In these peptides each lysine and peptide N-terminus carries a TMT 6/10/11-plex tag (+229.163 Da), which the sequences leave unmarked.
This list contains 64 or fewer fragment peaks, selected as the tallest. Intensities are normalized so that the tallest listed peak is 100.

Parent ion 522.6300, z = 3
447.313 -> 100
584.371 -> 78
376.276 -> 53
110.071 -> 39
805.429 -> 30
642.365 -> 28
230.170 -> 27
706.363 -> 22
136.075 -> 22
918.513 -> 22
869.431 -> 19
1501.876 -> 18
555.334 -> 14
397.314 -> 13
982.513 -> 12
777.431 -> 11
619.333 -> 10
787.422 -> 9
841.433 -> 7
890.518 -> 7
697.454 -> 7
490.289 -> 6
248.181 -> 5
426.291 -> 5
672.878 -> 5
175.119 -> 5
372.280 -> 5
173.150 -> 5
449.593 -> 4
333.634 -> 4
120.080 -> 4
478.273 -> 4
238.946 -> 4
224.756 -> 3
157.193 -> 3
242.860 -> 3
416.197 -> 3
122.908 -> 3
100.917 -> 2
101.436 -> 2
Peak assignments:
m/z 447.313: y2
m/z 584.371: y3
m/z 376.276: y1
m/z 110.071: H immonium
m/z 805.429: b5-CH4SO
m/z 642.365: b4-CH4SO
m/z 230.170: intact tag
m/z 706.363: b4
m/z 136.075: Y immonium
m/z 918.513: b6-CH4SO
m/z 869.431: b5
m/z 555.334: b3-CH4SO
m/z 982.513: b6
m/z 619.333: b3
m/z 841.433: a5
m/z 697.454: y4
m/z 490.289: b2
m/z 426.291: b2-CH4SO
Leading candidate: M[Oxidation]LESYLHAK (0.99)
Chemical formula: C65[13C]8H118N14[15N]2O19S; Mass error: -0.5 ppm; Explained intensity: 80%; Protein's organism: Canis lupus

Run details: The sample was sourced from Canis lupus familiaris. The protein sample was treated with trypsin for digestion. MS used: Orbitrap Fusion Lumos.